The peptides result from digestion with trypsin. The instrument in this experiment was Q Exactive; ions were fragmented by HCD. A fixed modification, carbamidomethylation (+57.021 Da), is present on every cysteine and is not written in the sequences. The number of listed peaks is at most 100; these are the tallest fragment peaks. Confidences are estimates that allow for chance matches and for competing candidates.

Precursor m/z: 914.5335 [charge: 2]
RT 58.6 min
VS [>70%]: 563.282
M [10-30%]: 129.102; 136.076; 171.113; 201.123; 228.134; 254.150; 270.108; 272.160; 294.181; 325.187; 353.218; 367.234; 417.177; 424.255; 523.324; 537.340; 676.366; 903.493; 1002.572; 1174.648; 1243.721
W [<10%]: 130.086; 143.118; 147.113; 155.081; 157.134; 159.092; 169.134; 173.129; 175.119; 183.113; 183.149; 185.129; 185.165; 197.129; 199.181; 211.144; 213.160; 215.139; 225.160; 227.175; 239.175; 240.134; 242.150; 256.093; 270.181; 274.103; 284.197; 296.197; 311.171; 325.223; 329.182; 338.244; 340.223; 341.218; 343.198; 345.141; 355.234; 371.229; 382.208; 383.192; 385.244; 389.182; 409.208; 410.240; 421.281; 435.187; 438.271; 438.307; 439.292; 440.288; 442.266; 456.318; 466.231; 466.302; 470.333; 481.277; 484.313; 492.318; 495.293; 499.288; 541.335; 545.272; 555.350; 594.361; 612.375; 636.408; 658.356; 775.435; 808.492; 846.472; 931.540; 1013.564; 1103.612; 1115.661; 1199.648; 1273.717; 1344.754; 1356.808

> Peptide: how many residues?
It has 19 residues.

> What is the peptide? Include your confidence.
1) LGLTVAVATVGAVLPGDFK (99%)

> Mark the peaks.
y5 at 563.282, y6 at 676.366, int GLT-H2O at 254.150, y2 at 294.181, y9 at 903.493, b4-H2O at 367.234, int PGD at 270.108, int GLT at 272.160, y1-H2O at 129.102, y12 at 1174.648, int VGA at 228.134, b6-H2O at 537.340, b2 at 171.113, int TV at 201.123, int PGDF at 417.177, y11 at 1103.612, y5-H2O at 545.272, int VAVA at 341.218, b5-H2O at 466.302, int LT-H2O at 197.129, int GLTV at 371.229, b4 at 385.244, int LT at 215.139, int TV-CO at 173.129, y1 at 147.113, y14 at 1344.754, int TV-H2O at 183.113, int AVA at 242.150, b3 at 284.197, b7-H2O at 636.408, y13 at 1273.717, int VL-CO at 185.165, a2 at 143.118, y7 at 775.435, int VL at 213.160, int VAV at 270.181, b6 at 555.350, int LP at 211.144, y8 at 846.472, b9-H2O at 808.492, y1-NH3 at 130.086, y4 at 466.231, int LPGD at 383.192, int LP-CO at 183.149, int ATVG at 329.182, a5 at 456.318, y6-H2O at 658.356, b5 at 484.313, y3 at 409.208, int PG at 155.081, int AVAT at 343.198

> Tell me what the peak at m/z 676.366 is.
Assignment for m/z 676.366: y6, i.e. the last 6 residues (LPGDFK), charge 1+.

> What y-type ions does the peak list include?
y1, y2, y3, y4, y5, y6, y7, y8, y9, y11, y12, y13 and y14.